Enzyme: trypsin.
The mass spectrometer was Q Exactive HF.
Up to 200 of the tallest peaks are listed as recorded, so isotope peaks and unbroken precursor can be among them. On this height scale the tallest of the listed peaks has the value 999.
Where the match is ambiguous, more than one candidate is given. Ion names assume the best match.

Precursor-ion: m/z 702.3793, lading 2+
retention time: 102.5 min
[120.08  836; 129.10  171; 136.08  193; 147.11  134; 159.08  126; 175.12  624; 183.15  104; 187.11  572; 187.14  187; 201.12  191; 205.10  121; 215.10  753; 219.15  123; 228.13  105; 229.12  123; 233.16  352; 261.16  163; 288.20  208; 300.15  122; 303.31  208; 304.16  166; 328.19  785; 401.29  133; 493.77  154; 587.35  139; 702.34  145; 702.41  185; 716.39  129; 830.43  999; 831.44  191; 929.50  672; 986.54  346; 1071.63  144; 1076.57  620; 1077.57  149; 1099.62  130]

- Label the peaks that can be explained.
  120.08 Imm-F, 175.12 y1, 187.11 a2, 201.12 internal DI-28, 215.10 b2, 229.12 internal DI, 233.16 internal LF-28, 261.16 internal LF, 288.20 y2, 300.15 internal ADI, 328.19 b3, 401.29 y3, 587.35 y5, 716.39 y6, 830.43 y7, 831.44 y7 13C, 929.50 y8, 1076.57 y9, 1077.57 y9 13C

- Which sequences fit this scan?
  DVLFVNEADIIR
Posterior probability: 0.99

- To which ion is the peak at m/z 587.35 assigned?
  The peak at m/z 587.35 comes from y5, that is, the last 5 residues (ADIIR), charge 1+.

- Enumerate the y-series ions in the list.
  y1, y2, y3, y5, y6, y7, y8 and y9.